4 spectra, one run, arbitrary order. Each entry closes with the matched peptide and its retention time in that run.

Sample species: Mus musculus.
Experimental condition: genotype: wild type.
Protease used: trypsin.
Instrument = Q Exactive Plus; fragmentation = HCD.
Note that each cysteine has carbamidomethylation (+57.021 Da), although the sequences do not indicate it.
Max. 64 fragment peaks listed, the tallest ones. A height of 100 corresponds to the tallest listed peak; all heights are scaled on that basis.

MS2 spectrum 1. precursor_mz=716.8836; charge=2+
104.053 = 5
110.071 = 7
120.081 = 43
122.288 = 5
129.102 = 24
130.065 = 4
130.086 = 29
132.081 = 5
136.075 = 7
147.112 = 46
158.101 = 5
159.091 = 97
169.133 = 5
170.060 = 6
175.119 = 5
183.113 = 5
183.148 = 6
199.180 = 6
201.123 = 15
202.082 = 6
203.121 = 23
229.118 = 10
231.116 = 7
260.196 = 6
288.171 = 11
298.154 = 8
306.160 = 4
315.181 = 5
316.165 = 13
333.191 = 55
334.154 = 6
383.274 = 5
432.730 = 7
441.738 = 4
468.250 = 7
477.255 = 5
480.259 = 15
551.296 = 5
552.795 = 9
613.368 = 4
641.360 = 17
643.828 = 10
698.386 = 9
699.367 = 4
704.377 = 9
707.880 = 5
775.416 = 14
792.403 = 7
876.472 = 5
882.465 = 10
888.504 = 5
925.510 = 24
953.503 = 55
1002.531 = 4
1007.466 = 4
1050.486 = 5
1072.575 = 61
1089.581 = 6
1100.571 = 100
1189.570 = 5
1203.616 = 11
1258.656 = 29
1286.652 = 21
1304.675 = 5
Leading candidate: ILREEGPSAFWK
Chance of being right: 99%
Ion assignments: Imm-F 120.081 | y1-H2O 129.102 | y1-NH3 130.086 | y1 147.112 | Imm-W 159.091 | a2 199.180 | internal FW-CO 306.160 | y2-H2O 315.181 | y2-NH3 316.165 | y2 333.191 | internal FW 334.154 | b3 383.274 | b8-H2O++ 432.730 | b8++ 441.738 | b9-H2O++ 468.250 | b9++ 477.255 | y3 480.259 | y4 551.296 | a5 613.368 | b5 641.360 | b11++ 643.828 | b6 698.386 | prec-H2O++ 707.880 | y7 792.403 | b8 882.465 | a9 925.510 | b9 953.503 | y9 1050.486 | a10 1072.575 | b10 1100.571 | y10-NH3 1189.570 | a11 1258.656 | b11 1286.652
Probably co-isolated: MVNSNLASVEELK, 2+, precursor 717.36. Ions: b2 231.116 | y2 260.196 | y6 704.377 | y7 775.416 | y8 888.504 | y10 1089.581 | y11 1203.616
RT: 87.3 min

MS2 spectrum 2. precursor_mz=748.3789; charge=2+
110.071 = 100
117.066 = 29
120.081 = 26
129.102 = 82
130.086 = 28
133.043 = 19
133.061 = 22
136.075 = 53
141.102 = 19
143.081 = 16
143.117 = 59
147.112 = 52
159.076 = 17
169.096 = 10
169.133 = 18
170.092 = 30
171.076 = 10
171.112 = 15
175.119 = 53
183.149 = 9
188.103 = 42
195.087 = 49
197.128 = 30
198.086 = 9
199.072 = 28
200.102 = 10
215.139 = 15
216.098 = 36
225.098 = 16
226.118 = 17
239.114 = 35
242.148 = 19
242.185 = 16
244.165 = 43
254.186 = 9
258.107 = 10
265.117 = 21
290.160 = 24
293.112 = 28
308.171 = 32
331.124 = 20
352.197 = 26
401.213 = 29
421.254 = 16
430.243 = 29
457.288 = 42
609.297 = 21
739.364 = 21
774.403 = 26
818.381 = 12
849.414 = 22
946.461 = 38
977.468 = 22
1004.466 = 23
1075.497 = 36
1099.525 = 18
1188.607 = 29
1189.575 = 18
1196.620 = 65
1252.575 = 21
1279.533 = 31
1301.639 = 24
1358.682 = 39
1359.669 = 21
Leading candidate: HGLLEGDIAAQSER
Chance of being right: 99%
Ion assignments: Imm-H 110.071 | y1 175.119 | b2 195.087 | b3-H2O 290.160 | b3 308.171 | b4 421.254 | prec-H2O++ 739.364 | y7 774.403 | y9 946.461 | y10 1075.497 | y13 1358.682
RT: 66.3 min

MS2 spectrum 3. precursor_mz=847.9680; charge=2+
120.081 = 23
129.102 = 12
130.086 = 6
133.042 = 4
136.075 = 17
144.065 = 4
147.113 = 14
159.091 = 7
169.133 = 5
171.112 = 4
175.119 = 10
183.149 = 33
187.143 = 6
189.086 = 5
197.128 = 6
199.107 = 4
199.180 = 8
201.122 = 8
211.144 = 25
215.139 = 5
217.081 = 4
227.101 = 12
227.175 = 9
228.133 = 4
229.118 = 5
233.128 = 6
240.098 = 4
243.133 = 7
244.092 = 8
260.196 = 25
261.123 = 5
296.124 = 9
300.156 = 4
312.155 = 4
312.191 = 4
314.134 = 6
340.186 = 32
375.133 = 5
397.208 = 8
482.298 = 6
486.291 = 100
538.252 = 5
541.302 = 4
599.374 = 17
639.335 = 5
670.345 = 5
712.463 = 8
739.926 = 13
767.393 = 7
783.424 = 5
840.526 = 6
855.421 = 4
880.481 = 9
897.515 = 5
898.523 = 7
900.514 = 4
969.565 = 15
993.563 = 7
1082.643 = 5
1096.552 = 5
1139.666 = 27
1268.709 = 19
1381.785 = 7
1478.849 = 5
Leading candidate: DTPLEGLEQLLPELK
Chance of being right: 99%
Ion assignments: y1-H2O 129.102 | y1-NH3 130.086 | y1 147.113 | internal GL 171.112 | internal PL-CO 183.149 | a2 189.086 | internal TP 199.107 | internal LL-CO 199.180 | internal PL 211.144 | internal LE-CO 215.139 | b2 217.081 | internal PE 227.101 | internal LL 227.175 | internal LE 243.133 | y2 260.196 | b3-H2O 296.124 | internal LEG 300.156 | internal TPL 312.191 | b3 314.134 | internal PLE 340.186 | internal PLEG 397.208 | y4 486.291 | b5-H2O 538.252 | y5 599.374 | internal PLEGLE 639.335 | y6 712.463 | y13++ 739.926 | y7 840.526 | y8 969.565 | y9 1082.643 | b10 1096.552 | y10 1139.666 | y11 1268.709 | y12 1381.785 | y13 1478.849
RT: 163.6 min

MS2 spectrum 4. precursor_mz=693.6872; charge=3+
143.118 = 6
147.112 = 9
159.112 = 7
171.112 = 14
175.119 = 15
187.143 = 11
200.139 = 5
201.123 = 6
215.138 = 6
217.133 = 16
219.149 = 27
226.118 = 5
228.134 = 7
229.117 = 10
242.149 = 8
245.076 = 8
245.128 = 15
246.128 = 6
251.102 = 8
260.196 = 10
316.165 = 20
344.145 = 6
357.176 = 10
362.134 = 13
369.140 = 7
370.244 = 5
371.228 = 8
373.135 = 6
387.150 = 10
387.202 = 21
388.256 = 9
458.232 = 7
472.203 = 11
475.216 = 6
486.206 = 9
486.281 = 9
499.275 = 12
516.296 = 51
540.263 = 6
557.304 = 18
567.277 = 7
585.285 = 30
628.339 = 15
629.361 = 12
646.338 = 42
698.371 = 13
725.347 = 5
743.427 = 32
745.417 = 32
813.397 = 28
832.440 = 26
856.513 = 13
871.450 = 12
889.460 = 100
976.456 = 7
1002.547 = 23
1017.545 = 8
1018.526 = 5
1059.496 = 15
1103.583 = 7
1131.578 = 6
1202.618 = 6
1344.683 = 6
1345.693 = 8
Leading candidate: LGADEVIDYTLGSVEEQLK
Chance of being right: 99%
Ion assignments: a2 143.118 | y1 147.112 | b2 171.112 | internal TL-CO 187.143 | internal EV-CO 201.123 | internal TL 215.138 | internal EV 229.117 | b3 242.149 | internal DE 245.076 | y2 260.196 | internal DEV 344.145 | b4 357.176 | internal EEQ-H2O 369.140 | y3-H2O 370.244 | y3-NH3 371.228 | internal GADE 373.135 | internal EEQ 387.150 | y3 388.256 | b6-H2O 567.277 | b6 585.285 | y5 646.338 | b7 698.371 | b8 813.397 | y7 832.440 | y8-H2O 871.450 | y8 889.460 | b9 976.456 | y9 1002.547 | b10-H2O 1059.496 | y10 1103.583
RT: 159.7 min